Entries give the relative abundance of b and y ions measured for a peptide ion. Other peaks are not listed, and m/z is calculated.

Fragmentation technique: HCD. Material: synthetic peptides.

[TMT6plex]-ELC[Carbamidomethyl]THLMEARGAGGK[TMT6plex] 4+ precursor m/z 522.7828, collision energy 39
359.2128 19 b1
376.2757 11 y1
387.7428 2 y6++
423.2614 40 y7++
433.2972 7 y2
435.7207 25 b5++
452.5854 8 y11+++
472.2969 22 b2
487.7827 16 y8++
490.3187 20 y3
490.9180 1 b10+++
492.2627 10 b6++
539.6115 2 y13+++
553.3029 86 y9++
557.7830 3 b7++
561.3558 4 y4
609.8450 100 y10++
618.3773 18 y5
622.3043 6 b8++
632.3275 31 b3
657.8228 2 b9++
678.3744 18 y11++
728.8983 5 y12++
733.3752 34 b4
808.9136 2 y13++
865.4556 2 y14++
870.4341 3 b5
1105.5985 1 y9

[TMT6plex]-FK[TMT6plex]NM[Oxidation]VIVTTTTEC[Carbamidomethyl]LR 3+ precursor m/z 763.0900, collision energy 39
175.1190 73 y1
288.2030 12 y2
367.7519 20 b2++
377.2386 25 b1
424.7733 100 b3++
448.2337 41 y3
498.2910 73 b4++
547.8253 55 b5++
577.2762 14 y4
604.3673 41 b6++
653.9015 23 b7++
678.3239 25 y5
704.4254 7 b8++
734.4965 5 b2
754.9492 5 b9++
779.3716 29 y6
848.5394 12 b3
880.4193 39 y7
956.0157 4 y14++
981.4670 62 y8
1080.5354 52 y9
1193.6195 32 y10
1292.6879 9 y11

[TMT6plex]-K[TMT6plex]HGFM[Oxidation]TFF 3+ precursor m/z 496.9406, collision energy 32
166.0863 41 y1
294.2177 2 b1++
313.1547 12 y2
362.7471 12 b2++
391.2579 20 b3++
464.7921 67 b4++
538.3098 79 b5++
587.4281 2 b1
588.8336 100 b6++
662.3679 21 b7++

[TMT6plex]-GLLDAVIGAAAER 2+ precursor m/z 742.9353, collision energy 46
175.1190 84 y1
287.1917 61 b1
304.1616 6 y2
375.1987 7 y3
400.2757 42 b2
446.2358 7 y4
513.3598 16 b3
517.2729 5 y5
543.3011 2 y11++
574.2944 14 y6
628.3867 100 b4
687.3784 11 y7
699.4238 80 b5
786.4468 6 y8
798.4922 57 b6
857.4839 52 y9
911.5764 5 b7
968.5978 8 b8
972.5109 8 y10
1039.6349 4 b9
1085.5950 4 y11
1198.6790 1 y12

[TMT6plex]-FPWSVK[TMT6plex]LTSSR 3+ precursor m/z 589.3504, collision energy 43
175.1190 36 y1
262.1510 6 y2
349.1830 7 y3
377.2386 94 b1
450.2307 11 y4
460.7899 5 y6++
474.2914 5 b2
510.3242 5 y7++
553.8402 14 y8++
563.3148 11 y5
602.3682 23 b6++
646.8798 14 y9++
658.9102 6 b7++
660.3707 6 b3
695.4062 100 y10++
709.4340 5 b8++
747.4027 12 b4
752.9500 2 b9++
796.4661 7 b10++
846.4711 4 b5
920.5726 5 y6
1019.6411 3 y7
1106.6731 7 y8
1292.7524 4 y9
1389.8052 3 y10